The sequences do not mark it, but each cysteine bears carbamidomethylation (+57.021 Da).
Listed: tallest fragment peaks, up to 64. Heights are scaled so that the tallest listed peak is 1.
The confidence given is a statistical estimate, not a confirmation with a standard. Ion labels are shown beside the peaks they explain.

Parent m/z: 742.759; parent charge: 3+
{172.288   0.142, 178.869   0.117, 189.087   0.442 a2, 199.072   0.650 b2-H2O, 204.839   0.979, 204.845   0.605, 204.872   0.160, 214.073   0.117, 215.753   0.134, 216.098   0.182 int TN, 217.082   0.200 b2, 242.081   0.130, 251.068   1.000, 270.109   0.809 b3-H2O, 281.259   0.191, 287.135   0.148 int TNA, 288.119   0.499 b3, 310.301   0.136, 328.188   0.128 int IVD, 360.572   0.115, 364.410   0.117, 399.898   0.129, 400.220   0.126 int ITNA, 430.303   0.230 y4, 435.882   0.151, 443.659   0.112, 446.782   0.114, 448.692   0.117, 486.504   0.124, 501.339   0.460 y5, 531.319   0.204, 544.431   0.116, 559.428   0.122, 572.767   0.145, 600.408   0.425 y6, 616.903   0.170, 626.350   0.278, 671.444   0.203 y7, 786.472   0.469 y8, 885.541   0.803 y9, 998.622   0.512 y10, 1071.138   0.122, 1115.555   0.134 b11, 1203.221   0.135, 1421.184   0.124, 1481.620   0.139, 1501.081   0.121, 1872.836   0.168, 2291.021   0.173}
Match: DTALDTVITNALIVDAVAGIIK
Certainty: probable, 90%
Modifications: none | Formula: C99H172N24O33 | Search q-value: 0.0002 | Precursor neutral mass: 2225.255 Da

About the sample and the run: Enzymatic digestion was performed using trypsin. Measured on Q Exactive.